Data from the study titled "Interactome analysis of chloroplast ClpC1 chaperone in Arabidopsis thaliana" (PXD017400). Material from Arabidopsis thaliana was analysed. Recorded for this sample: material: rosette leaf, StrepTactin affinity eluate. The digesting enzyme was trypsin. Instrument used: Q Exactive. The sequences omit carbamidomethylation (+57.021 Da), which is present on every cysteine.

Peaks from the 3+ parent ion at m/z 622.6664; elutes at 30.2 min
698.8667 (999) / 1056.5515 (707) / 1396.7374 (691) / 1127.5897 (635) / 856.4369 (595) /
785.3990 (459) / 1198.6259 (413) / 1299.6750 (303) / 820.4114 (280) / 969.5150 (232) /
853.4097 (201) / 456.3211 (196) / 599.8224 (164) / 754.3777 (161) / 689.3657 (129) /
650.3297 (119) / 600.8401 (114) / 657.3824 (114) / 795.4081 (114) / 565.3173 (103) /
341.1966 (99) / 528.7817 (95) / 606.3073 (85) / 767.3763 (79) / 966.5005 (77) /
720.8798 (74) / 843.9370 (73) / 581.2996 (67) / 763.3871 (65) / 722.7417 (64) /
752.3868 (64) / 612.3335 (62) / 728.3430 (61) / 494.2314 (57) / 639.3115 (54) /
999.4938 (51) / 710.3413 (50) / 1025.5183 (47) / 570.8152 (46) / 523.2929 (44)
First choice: IINEPTAASLAYGFDRK
Match probability: 99%
Calculated monoisotopic mass: 1864.9683 Da | Precursor error: +4.8 ppm | Intensity explained: 73% | Neutral mass: 1864.977 Da | Order not shown by the fragments: Y12-G13, F14-K17
Assignments: {"698.8667": "y13++", "1056.5515": "y9", "1396.7374": "y13", "1127.5897": "y10", "856.4369": "y7", "785.3990": "y6", "1198.6259": "y11", "1299.6750": "y12", "820.4114": "y15++", "969.5150": "y8", "599.8224": "y11++", "754.3777": "y14-H2O++", "565.3173": "y4", "528.7817": "y9++", "763.3871": "y14++"}